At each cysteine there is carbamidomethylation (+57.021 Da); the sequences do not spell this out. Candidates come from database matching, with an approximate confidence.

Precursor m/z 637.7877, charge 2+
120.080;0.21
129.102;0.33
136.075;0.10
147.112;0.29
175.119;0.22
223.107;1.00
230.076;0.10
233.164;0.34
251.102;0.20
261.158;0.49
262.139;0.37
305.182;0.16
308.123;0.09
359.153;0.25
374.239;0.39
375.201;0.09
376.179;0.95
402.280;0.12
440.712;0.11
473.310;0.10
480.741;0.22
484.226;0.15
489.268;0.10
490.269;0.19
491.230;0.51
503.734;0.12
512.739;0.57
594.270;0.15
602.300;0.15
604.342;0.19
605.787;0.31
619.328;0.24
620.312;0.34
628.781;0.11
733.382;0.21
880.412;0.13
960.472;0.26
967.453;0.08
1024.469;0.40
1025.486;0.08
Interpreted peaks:
175.119 y1
402.280 y3
604.342 y5
733.382 y6
880.412 y7
440.712 y7++
967.453 y8
484.226 y8++
1024.469 y9
512.739 y9++
594.270 y10++
251.102 b2
308.123 b3
960.472 y9-CH4SO
480.741 y9-CH4SO++
503.734 y9-H2O++
223.107 a2
605.787 parent-CH4SO++
628.781 parent-H2O++
136.075 imm Y
Call: SYGSM(+15.99)ESDVKR
Chance of being right: 99%
Mods: oxidation on M5
Chemical formula: C51H83N15O21S
Theoretical neutral mass: 1273.5609 Da
Precursor mass error: -0.0 ppm
Bond coverage: 8 of 10
Protein: PPIase cyclophilin-type domain-containing protein (AXG93_2884s1190, A0A176WNB5)

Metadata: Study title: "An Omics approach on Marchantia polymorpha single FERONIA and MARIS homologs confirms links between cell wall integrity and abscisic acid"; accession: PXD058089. The sample was taken from Marchantia polymorpha. The sample: run type: fraction series; material: thallus with rhizoids; pooled conditions: Tak-1, Tak-2, Mpfer-1, Mpmri-1; extract: strong cation exchange fractionation; fraction: SCX fraction 7. The protease used was trypsin. Fragmentation: HCD; instrument: Q Exactive Plus.